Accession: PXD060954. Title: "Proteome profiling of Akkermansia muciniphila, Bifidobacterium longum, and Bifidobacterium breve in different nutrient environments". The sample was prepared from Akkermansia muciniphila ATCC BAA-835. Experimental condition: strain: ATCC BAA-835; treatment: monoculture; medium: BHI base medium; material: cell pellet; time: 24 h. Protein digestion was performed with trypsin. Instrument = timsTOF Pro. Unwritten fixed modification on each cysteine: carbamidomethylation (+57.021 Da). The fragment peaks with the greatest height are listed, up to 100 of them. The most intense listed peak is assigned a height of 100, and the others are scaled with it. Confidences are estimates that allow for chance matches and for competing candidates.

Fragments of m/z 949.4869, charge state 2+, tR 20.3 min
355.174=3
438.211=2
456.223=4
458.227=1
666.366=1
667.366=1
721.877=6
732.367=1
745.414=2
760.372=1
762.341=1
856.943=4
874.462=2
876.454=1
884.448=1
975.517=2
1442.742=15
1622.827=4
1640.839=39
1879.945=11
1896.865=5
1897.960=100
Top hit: WAPTPLEQTESLEQLR [probable]
Modifications: none | Theoretical neutral mass: 1896.9581 Da | Precursor error: +0.6 ppm | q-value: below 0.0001 | From protein: 3-deoxy-manno-octulosonate cytidylyltransferase (kdsB, B2ULW9) | Protein's organism: Akkermansia muciniphila | Observed mass: 1896.959 Da | Order not shown by the fragments: W1-A2, P5-L6, E7-Q8, S11-R16
What each peak is: b3 at 355.174, b4-H2O at 438.211, b4 at 456.223, SLEQ internal at 458.227, b6 at 666.366, y12^2+ at 721.877, y6 at 745.414, y7 at 874.462, y8 at 975.517, y12 at 1442.742, y14-H2O at 1622.827, y14 at 1640.839, parent at 1897.960